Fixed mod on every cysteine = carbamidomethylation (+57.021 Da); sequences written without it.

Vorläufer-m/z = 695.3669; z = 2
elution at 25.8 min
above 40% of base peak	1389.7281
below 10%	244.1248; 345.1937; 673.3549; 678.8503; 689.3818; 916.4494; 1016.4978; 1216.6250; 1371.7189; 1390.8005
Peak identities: 689.3818 = y5 | 244.1248 = b3 +ATA | 1016.4978 = y8-NH3 | 1389.7281 = parent
Shortlist:
1. ATALTQDMNLRR | toss-up

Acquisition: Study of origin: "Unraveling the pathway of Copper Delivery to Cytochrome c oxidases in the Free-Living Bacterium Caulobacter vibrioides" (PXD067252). Sample: Caulobacter vibrioides NA1000. Recorded for this sample: strain: NA1000; material: whole cells. The sample was digested using trypsin. The instrument was timsTOF Pro.